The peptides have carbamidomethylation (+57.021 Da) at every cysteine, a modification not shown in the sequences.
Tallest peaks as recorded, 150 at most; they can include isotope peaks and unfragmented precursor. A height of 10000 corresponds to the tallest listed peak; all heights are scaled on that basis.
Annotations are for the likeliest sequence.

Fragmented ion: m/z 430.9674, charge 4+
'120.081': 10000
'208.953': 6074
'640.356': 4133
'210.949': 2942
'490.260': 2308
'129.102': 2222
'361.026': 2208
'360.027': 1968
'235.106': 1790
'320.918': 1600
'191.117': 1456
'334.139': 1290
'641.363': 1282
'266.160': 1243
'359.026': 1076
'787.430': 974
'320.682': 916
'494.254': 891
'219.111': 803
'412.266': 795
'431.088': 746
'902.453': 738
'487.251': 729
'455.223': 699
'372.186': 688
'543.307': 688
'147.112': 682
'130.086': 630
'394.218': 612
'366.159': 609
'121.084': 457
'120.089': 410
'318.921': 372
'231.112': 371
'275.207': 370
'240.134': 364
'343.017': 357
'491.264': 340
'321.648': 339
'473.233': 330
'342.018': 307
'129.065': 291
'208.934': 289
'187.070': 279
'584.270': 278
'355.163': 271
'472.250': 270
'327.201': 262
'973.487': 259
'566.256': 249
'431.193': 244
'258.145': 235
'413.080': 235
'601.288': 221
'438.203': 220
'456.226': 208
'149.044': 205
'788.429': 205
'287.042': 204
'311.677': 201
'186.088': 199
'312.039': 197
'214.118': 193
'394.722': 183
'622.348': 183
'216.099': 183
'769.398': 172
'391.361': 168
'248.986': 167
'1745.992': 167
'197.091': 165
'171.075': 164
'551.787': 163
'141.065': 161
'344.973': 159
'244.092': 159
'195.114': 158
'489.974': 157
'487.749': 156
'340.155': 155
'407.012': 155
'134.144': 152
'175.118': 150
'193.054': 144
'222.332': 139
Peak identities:
| m/z | ion |
|---|---|
| 147.11 | y1 |
| 275.21 | y2 |
| 412.27 | y3 |
| 543.31 | y4 |
| 640.36 | y5 |
| 320.68 | y5^2 |
| 787.43 | y6 |
| 394.22 | y6^2 |
| 902.45 | y7 |
| 973.49 | y8 |
| 487.25 | y8^2 |
| 258.15 | b2 |
| 372.19 | b3 |
| 473.23 | b4 |
| 601.29 | b5 |
| 129.10 | y1-18 |
| 130.09 | y1-17 |
| 551.79 | y9-18^2 |
| 240.13 | b2-18 |
| 355.16 | b3-17 |
| 455.22 | b4-18 |
| 584.27 | b5-17 |
| 187.07 | AD internal |
| 191.12 | FA-28 internal |
| 216.10 | NT internal |
| 219.11 | FA internal |
| 244.09 | Q[+0.9840]N internal |
| 266.16 | HK internal |
| 334.14 | FAD internal |
| 366.16 | PMH internal |
| 431.19 | ADFP internal |
| 494.25 | PMHK internal |
| 120.08 | F immonium |
| 121.08 | F immonium+i |
| 394.72 | y6^2+i |
| 456.23 | b4-18+i |
| 487.75 | y8^2+i |
| 641.36 | y5+i |
| 788.43 | y6+i |
Possible peptides: {"KQ[+0.9840]NTQFADFPMHKK": "60%", "KQN[+0.9840]TQFADFPMHKK": "35%"}
Precursor neutral mass: 1719.840 Da

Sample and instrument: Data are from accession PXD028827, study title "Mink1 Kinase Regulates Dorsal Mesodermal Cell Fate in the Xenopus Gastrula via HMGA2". The biological material was derived from Xenopus tropicalis. Conditions of this sample: material: whole embryo lysate, soluble fraction; genotype: mink1 crispant; treatment: Cas9 with mink1 sgRNA injection; time: stage 12. Which instrument? LTQ Orbitrap Elite.